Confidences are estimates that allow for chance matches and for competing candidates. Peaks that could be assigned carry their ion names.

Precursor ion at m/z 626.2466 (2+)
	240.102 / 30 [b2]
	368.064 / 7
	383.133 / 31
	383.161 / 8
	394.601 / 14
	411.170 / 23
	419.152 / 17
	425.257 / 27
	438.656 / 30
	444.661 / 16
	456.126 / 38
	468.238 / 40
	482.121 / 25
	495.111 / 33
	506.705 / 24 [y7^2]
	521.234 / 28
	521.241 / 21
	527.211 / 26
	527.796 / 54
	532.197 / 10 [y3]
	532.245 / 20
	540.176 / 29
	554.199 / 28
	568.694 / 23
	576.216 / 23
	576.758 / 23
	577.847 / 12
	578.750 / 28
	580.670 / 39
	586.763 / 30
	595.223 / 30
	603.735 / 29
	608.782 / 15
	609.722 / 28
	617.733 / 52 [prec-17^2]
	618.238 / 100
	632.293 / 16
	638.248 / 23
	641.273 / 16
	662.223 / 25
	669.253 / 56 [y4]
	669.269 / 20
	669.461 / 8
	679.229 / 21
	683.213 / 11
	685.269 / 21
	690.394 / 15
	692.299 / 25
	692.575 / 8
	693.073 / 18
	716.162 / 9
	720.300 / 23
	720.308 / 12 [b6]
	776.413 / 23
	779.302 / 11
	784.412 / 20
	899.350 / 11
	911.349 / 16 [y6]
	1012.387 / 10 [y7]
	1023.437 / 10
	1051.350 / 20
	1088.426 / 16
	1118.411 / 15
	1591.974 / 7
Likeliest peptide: [-17.0265]-QQTNQHNY[+79.9663]R
Confidence in the match: probable
Elemental formula: C48H71N18O20P; Error: -3.4 ppm; Bonds covered: 4 of 8; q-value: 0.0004; Protein's organism: Homo sapiens; Observed mass: 1250.479 Da

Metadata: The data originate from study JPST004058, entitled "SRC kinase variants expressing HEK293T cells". Material from Homo sapiens was analysed. The sample: strain: HEK293T; material: cell lysate; extract: TiO2 phosphopeptide enrichment. The proteins had been digested by trypsin.